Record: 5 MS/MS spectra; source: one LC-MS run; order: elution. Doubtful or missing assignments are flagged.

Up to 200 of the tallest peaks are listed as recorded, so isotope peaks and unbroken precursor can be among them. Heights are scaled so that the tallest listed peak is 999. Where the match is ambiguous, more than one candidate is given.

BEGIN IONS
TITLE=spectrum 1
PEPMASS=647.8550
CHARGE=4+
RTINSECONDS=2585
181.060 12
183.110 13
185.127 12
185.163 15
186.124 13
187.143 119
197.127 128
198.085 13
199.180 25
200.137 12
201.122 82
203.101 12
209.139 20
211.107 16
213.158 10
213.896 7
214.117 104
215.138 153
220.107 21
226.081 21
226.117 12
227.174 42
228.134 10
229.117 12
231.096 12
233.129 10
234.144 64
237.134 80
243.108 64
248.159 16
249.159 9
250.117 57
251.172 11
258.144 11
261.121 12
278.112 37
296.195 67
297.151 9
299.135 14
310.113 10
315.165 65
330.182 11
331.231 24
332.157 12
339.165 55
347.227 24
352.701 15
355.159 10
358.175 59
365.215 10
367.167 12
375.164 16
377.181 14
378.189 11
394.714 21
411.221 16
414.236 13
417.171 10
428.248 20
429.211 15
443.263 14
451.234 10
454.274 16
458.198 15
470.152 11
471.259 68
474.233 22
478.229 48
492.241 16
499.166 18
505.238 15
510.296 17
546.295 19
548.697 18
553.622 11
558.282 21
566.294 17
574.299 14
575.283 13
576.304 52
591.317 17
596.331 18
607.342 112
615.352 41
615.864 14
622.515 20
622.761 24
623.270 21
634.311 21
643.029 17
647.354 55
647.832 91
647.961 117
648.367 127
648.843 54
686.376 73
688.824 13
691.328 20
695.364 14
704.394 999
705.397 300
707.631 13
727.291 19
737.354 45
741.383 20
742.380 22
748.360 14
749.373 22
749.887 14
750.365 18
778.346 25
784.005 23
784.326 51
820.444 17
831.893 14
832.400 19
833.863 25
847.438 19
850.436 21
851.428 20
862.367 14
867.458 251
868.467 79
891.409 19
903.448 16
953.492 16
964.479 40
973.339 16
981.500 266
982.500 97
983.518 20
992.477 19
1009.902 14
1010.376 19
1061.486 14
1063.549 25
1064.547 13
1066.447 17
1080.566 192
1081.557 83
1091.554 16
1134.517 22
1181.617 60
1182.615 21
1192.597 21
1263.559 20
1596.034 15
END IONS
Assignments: 704.394: y6 | 705.397: y6 isotope | 981.500: y8 | 867.458: y7 | 1080.566: y9 | 215.138: IT internal | 197.127: IT-H2O internal | 187.143: IT-CO internal | 607.342: y5 | 214.117: VN internal | 982.500: y8 isotope | 201.122: TV internal | 868.467: y7 isotope | 471.259: PPYI internal | 315.165: TVN internal | 234.144: y2 | 1181.617: y10 | 358.175: YPP internal | 250.117: NY-CO internal | 478.229: TVNY internal | 964.479: y8-NH3 | 278.112: NY internal | 1063.549: y9-NH3 | 347.227: y3 | 474.233: VNYP internal | 1182.615: y10 isotope | 850.436: y7-NH3 | 428.248: ITVN internal | 510.296: y4 | 591.317: y10++ | 375.164: NYP internal | 352.701: y6++ | 377.181: VNY internal | 1064.547: y9-NH3 isotope | 183.110: TV-H2O internal | 186.124: VN-CO internal | 261.121: YP internal | 355.159: AAPD internal | 233.129: YP-CO internal
Leading candidate: N[Deamidated]DVAAPDVRKVKITVNYPPYISK (confidence 0.85) / something unlisted (confidence 0.15)
Bonds covered: 9 of 22 | Taxon: Homo sapiens | Stretches of unproven order: N1-I13, S22-K23

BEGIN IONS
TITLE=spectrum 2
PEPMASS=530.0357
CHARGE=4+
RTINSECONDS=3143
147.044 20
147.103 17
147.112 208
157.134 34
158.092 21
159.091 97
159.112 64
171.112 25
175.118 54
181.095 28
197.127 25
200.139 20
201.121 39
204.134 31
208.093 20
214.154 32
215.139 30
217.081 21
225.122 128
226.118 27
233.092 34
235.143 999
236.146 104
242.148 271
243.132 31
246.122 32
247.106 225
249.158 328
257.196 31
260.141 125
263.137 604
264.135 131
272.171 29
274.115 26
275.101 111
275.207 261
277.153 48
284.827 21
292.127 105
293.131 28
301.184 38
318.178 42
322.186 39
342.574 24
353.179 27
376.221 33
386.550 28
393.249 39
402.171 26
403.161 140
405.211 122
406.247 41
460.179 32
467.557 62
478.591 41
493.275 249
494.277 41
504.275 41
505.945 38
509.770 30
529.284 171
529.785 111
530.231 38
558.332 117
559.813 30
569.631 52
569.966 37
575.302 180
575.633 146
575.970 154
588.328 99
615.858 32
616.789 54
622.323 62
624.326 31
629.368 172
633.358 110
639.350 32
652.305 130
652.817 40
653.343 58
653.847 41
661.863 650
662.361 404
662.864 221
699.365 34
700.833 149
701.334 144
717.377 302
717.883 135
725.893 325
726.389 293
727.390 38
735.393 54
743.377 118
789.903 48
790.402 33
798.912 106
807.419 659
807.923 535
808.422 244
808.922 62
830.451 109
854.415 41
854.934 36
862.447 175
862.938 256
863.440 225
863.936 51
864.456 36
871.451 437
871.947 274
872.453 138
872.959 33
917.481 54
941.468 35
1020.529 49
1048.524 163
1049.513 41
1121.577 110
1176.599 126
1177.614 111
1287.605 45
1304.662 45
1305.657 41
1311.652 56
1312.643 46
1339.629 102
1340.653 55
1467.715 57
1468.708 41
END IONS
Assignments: 235.143: a2 | 807.419: y13++ | 661.863: y11++ | 263.137: b2 | 807.923: y13++ isotope | 871.451: y14++ | 662.361: y11++ isotope | 249.158: YI-CO internal | 725.893: y12++ | 717.377: y12-NH3++ | 726.389: y12++ isotope | 871.947: y14++ isotope | 242.148: IQ internal | 275.207: y2 | 862.938: y14-NH3++ | 493.275: y4 | 808.422: y13++ 2nd isotope | 863.440: y14-NH3++ isotope | 662.864: y11++ 2nd isotope | 147.112: y1 | 862.447: y14-H2O++ | 872.453: y14++ 2nd isotope | 717.883: y12-NH3++ isotope | 264.135: QY-CO internal | 225.122: LE-H2O internal | 260.141: MK internal | 405.211: YIQ internal | 633.358: y10++ | 798.912: y13-NH3++ | 292.127: QY internal | 236.146: a2 isotope | 622.323: y5 | 808.922: y13++ 3rd isotope | 653.343: y11-NH3++ | 735.393: y6 | 863.936: y14-NH3++ 2nd isotope | 277.153: YI internal | 504.275: b4 | 406.247: y3 | 494.277: y4 isotope | 653.847: y11-NH3++ isotope | 376.221: b3 | 872.959: y14++ 3rd isotope | 214.154: IQ-CO internal | 257.196: y2-H2O | 243.132: LE internal | 215.139: LE-CO internal | 559.813: y9++ | 293.131: QY internal isotope | 217.081: ES internal
Leading candidate: VYIQYQGFRVQLESMKK (confidence 0.99)
Bonds covered: 13 of 16 | Taxon: Homo sapiens | Stretches of unproven order: V1-Y2, R9-Q11

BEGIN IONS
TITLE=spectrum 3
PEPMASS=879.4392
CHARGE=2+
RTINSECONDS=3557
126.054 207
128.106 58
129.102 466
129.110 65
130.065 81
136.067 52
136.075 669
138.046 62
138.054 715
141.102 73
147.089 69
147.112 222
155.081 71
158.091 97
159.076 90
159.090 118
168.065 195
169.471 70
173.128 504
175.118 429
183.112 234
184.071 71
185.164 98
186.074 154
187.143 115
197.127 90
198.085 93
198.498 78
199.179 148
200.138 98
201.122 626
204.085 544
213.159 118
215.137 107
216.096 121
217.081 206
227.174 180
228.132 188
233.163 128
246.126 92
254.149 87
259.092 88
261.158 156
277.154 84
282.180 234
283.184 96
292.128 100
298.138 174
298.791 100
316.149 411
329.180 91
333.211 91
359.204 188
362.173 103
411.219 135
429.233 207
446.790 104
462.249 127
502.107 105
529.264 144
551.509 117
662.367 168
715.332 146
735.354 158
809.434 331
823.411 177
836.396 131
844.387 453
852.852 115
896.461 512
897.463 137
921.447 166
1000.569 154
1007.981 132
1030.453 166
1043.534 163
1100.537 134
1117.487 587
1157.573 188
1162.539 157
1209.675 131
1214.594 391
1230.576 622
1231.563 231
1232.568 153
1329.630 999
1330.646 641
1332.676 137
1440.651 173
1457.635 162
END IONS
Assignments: 1329.630: y12 | 201.122: b2 | 896.461: y8 | 173.128: a2 | 129.102: y1-H2O | 844.387: b8-NH3 | 316.149: ESV internal | 1214.594: y11 | 809.434: y7 | 183.112: b2-H2O | 282.180: b3-H2O | 147.112: y1 | 429.233: LESV internal | 1157.573: y10 | 298.138: ESV-H2O internal | 1440.651: y13-NH3 | 662.367: y6 | 1043.534: y9 | 897.463: y8 isotope | 411.219: b4-NH3 | 462.249: y4 | 283.184: b3-H2O isotope | 329.180: TVQ internal | 333.211: y3
Leading candidate: VTVQDGNFSFSLESVK selected as M+1 (confidence 0.75) / VTVQ[Deamidated]DGNFSFSLESVK (confidence 0.15)
The 1 Da shift has two readings: isotope or deamidation.
Taxon: Homo sapiens

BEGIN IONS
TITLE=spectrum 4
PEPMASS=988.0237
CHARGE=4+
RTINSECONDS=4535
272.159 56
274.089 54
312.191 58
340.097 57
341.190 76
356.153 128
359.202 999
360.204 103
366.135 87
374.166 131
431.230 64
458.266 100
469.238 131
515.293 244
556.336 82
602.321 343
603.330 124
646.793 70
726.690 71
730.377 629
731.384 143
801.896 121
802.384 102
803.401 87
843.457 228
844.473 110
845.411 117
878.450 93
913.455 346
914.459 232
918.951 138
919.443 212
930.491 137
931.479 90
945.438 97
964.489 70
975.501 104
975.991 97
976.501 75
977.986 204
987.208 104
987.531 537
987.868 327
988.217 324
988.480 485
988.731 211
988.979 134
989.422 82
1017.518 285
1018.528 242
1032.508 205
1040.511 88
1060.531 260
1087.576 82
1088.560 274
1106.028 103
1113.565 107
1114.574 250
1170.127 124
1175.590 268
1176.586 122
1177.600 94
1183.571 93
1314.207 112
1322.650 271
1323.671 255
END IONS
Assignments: 359.202: y3 | 730.377: y7 | 913.455: b9-NH3 | 602.321: y6 | 1017.518: y10 | 1088.560: y11 | 1322.650: y13 | 515.293: y5 | 1018.528: y10 isotope | 914.459: b9-NH3 isotope | 843.457: y8 | 731.384: y7 isotope | 930.491: y9 | 603.330: y6 isotope | 1314.207: b23++ | 360.204: y3 isotope | 458.266: y4 | 945.438: b16++ | 341.190: y3-H2O
Leading candidate: SQGISSWLAWYQQKPEKAPKSLIYAASSLQSGVPSR (confidence 0.90)
Bonds covered: 11 of 35 | Taxon: Homo sapiens | Stretches of unproven order: S1-E16, K17-I23, Y24-A25, P34-R36

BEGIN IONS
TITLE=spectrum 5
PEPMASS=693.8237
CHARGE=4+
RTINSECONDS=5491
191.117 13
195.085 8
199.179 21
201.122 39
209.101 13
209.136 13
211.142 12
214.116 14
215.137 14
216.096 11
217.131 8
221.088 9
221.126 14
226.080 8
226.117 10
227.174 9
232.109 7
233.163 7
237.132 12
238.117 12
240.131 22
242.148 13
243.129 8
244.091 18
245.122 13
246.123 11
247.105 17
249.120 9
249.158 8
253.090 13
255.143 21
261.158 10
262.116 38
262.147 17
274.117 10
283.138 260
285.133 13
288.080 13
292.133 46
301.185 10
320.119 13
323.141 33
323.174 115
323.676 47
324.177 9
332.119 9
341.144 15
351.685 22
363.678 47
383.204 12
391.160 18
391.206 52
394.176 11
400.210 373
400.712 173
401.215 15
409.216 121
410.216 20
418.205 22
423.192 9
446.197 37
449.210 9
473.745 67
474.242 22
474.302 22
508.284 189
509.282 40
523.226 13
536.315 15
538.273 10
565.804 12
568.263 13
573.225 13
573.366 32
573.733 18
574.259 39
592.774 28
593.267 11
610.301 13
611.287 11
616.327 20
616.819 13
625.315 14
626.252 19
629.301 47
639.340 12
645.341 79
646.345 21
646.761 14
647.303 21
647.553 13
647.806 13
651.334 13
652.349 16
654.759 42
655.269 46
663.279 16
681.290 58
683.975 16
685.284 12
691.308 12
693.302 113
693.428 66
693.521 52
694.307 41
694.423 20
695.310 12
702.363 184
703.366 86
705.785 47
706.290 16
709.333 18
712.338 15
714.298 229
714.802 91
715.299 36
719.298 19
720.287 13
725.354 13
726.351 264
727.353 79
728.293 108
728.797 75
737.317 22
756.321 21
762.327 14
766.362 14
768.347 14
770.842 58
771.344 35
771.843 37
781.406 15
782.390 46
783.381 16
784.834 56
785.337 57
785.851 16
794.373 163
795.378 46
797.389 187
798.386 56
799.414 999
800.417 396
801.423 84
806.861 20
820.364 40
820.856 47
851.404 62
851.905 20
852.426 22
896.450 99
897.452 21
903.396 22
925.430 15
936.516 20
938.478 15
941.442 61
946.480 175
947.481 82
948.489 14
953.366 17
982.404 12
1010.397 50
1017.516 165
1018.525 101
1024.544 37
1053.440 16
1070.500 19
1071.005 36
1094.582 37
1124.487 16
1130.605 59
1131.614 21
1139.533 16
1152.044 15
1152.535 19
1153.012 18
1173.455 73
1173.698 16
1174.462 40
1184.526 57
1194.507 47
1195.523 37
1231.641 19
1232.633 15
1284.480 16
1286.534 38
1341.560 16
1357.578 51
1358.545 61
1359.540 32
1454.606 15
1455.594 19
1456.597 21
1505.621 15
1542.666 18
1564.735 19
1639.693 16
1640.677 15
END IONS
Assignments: 799.414: y7 | 800.417: y7 isotope | 400.210: y7++ | 283.138: PGQ internal | 508.284: y4 | 702.363: y6 | 946.480: y8 | 400.712: y7++ isotope | 1017.516: y9 | 409.216: y3 | 323.174: y5++ | 1018.525: y9 isotope | 703.366: y6 isotope | 801.423: y7 2nd isotope | 947.481: y8 isotope | 645.341: y5 | 473.745: y8++ | 851.404: y15++ | 1130.605: y10 | 391.206: y3-H2O | 323.676: y5++ isotope | 782.390: y7-NH3 | 509.282: y4 isotope | 574.259: PGQYGA internal | 446.197: PGQY internal | 1071.005: y19++ isotope | 351.685: y6++ | 474.242: y8++ isotope | 1131.614: y10 isotope | 646.345: y5 isotope | 851.905: y15++ isotope | 410.216: y3 isotope | 1564.735: y14 | 1070.500: y19++ | 262.147: y2 | 341.144: b4 | 781.406: y7-H2O | 401.215: y7++ 2nd isotope | 768.347: y20+++ | 948.489: y8 2nd isotope | 209.136: HV-CO internal | 288.080: DDG internal | 725.354: y13++ | 320.119: DGF internal | 245.122: y2-NH3 | 285.133: FH internal | 253.090: HD internal | 237.132: HV internal | 639.340: y11++ | 565.804: y10++ | 226.117: APG internal | 261.158: FL internal | 538.273: PGHVF internal | 324.177: y5++ 2nd isotope | 221.088: YG internal | 195.085: GH internal | 233.163: FL-CO internal
Leading candidate: DAPGQYGAYFHDDGFLAFPGHVFSR selected as M+1 (confidence 0.90)
Bonds covered: 16 of 24 | Taxon: Homo sapiens | Stretches of unproven order: D1-G4, G7-F10, D13-G14, S24-R25

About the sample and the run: Source organism: Homo sapiens. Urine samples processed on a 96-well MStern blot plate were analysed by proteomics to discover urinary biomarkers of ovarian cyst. Experimental condition: material: urine; method: MStern blot, Q Exactive, 75 min gradient, DDA. Fragmentation technique: HCD.